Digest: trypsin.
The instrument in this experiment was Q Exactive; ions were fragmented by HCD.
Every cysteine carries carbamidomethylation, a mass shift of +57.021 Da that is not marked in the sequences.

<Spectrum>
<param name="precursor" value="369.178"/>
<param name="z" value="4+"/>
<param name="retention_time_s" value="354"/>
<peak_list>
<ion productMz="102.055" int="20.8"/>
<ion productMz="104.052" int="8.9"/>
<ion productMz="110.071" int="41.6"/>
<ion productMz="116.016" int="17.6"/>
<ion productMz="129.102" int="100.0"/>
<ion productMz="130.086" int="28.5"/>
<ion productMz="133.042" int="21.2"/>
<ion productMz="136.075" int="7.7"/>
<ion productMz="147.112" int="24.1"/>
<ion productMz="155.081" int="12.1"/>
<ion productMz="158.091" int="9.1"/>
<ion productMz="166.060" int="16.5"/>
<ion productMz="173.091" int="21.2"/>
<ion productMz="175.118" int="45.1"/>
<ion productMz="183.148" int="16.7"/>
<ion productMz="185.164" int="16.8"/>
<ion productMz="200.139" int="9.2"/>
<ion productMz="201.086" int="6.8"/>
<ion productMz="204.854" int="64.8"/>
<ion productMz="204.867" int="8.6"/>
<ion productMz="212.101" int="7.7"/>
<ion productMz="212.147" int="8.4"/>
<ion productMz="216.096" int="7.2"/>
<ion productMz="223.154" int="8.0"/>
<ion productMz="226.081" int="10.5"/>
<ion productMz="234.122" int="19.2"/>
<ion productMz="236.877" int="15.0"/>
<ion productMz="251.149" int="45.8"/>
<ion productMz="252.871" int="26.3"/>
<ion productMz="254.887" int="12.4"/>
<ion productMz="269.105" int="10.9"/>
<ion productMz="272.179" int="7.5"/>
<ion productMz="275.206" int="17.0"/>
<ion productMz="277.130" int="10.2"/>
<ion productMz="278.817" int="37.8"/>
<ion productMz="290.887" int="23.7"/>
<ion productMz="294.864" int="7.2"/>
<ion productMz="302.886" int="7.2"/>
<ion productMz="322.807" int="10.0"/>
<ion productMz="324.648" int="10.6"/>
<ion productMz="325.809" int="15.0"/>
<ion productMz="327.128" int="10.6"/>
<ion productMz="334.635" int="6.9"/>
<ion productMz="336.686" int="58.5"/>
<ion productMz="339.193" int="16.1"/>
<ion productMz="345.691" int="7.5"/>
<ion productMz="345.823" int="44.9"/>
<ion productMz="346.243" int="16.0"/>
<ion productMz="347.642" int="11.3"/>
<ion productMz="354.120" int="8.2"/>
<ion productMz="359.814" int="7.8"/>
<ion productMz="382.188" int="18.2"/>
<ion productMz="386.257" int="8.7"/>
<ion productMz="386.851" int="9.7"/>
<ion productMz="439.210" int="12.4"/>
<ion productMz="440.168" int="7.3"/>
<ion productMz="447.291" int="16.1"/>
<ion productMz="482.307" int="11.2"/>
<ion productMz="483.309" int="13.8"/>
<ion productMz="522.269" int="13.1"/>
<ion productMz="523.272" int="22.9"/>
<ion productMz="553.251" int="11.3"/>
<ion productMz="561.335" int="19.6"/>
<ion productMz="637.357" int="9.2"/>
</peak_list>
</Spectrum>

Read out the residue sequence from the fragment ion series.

Charge 4+ and m/z 369.178 put the neutral mass of the precursor at 1472.683 Da.

y ions read from the C-terminal end; the starting point is water plus a proton (19.018):
y1 147.112: +128.094 = K
y2 275.206: +128.094 = K
y3 346.243: +71.037 = A
y4 447.291: +101.048 = T
y5 561.335: +114.044 = N
From the last y ion to the whole peptide (MH+): 912.36 = a gap of unknown composition

b series, reading in from the N-terminus, initial value a proton (1.007):
b2 251.149: +250.142 = a gap (could be H + L/I, in either order)
b3 382.188: +131.039 = M
b4 439.210: +57.022 = G
b5 553.251: +114.041 = N

Given the precursor mass, the b ion at 553.251 and the y ion at 561.335 break bonds that are 360.11 apart: a gap of unknown composition

Result: [250.142 Da]MGN[360.11 Da]NTAKK, incomplete where a mass is shown.

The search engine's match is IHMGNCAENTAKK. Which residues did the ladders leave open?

- IH: calculated 250.143, observed 250.142
- C[Carbamidomethyl]AE: calculated 360.110, observed 360.11
Its calculated mass is 1472.686 Da, and the precursor gives 1472.683.

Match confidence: confident, 99%
What each peak is: y1-18 = 129.102; y6-18^2 = 336.686; b2 = 251.149; H immonium = 110.071; y1-17 = 130.086; y1 = 147.112; C(cam) immonium = 133.042; E immonium = 102.055; y5 = 561.335; b3 = 382.188; y2 = 275.206; y4 = 447.291; y3 = 346.243; b4 = 439.210; b5 = 553.251; b5^2 = 277.130; M immonium = 104.052; a2 = 223.154; y6^2 = 345.691; internal HMGN = 440.168